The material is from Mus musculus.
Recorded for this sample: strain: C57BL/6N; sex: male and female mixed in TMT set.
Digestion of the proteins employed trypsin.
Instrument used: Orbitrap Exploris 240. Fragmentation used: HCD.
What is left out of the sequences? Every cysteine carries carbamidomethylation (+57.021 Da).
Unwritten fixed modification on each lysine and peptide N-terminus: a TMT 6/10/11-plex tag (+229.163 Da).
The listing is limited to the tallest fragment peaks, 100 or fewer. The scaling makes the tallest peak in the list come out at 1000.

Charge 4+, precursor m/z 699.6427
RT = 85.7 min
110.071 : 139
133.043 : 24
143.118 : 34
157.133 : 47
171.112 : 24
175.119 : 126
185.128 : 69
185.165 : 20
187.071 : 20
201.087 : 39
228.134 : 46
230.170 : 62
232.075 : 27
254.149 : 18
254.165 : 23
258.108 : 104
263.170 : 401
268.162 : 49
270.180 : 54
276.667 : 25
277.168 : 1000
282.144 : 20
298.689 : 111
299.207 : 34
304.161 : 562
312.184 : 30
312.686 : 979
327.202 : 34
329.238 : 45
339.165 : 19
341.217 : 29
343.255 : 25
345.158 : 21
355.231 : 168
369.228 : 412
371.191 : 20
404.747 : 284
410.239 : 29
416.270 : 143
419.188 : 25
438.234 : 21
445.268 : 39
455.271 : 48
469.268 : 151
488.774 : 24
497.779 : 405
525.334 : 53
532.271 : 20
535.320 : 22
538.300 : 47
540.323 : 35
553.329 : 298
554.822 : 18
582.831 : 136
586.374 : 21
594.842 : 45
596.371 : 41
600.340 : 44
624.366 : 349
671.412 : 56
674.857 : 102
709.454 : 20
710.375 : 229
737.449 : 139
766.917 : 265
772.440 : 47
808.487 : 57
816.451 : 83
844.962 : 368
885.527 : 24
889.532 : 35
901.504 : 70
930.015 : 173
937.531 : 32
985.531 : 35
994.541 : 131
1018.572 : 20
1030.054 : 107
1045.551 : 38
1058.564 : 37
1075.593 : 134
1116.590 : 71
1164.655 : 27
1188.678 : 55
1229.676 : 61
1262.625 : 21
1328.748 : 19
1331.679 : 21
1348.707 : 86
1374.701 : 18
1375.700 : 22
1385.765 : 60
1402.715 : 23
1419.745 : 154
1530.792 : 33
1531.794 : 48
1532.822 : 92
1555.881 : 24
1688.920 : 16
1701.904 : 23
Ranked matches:
1. VSHALAEGLGVIACIGEKLDER (secure)
Precursor mass error: -0.0 ppm | Cleavages seen: 21 of 21 | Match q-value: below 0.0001 | Protein match: Triosephosphate isomerase (Tpi1, P17751) | Protein's organism: Mus musculus | Stretches of unproven order: none
Peak identities:
| m/z | ion |
|---|---|
| 277.168 | b3^2+ |
| 312.686 | b4^2+ |
| 304.161 | y2 |
| 369.228 | b5^2+ |
| 497.779 | b8^2+ |
| 844.962 | y13^2+ |
| 624.366 | b4 |
| 553.329 | b3 |
| 404.747 | b6^2+ |
| 766.917 | y11^2+ |
| 710.375 | y10^2+ |
| 930.015 | y15^2+ |
| 1419.745 | y10 |
| 469.268 | b7^2+ |
| 416.270 | b2 |
| 110.071 | imm. H |
| 737.449 | b5 |
| 582.831 | b10^2+ |
| 1075.593 | y7 |
| 994.541 | b8 |
| 175.119 | y1 |
| 1030.054 | y17^2+ |
| 258.108 | internal-AEG |
| 674.857 | y9^2+ |
| 1532.822 | y11 |
| 1348.707 | y9 |
| 816.451 | y12^2+ |
| 901.504 | y14^2+ |
| 185.128 | internal-AL |
| 230.170 | intact tag |
| 808.487 | b6 |
| 1188.678 | y8 |
| 270.180 | internal-LGV |
| 525.334 | a3 |
| 268.162 | b3-18^2+ |
| 157.133 | internal-AL-28 |
| 538.300 | y7^2+ |
| 228.134 | internal-GLG |
| 329.238 | b1 |
| 594.842 | y8^2+ |
| 596.371 | a4 |
| 201.087 | internal-AE |
| 445.268 | y5^2+ |
| 1058.564 | y7-17 |
| 985.531 | y16-18^2+ |
| 889.532 | y5 |
| 327.202 | internal-GLGV |
| 143.118 | internal-GL-28 |
| 937.531 | b7 |
| 341.217 | internal-GVIA |
| 1164.655 | b10 |
| 232.075 | internal-AC |
| 419.188 | y3 |
| 133.043 | imm. C(cam) |
| 171.112 | internal-GL |
| 488.774 | b8-18^2+ |
| 1402.715 | y10-17 |
| 535.320 | b3-18 |
| 345.158 | internal-IAC |
| 586.374 | internal-KLD |
| 1331.679 | y9-17 |
| 371.191 | internal-LAEG |
| 1018.572 | y6 |
| 187.071 | internal-EG |
| 709.454 | a5 |
| 532.271 | y4 |
| 1688.920 | y13 |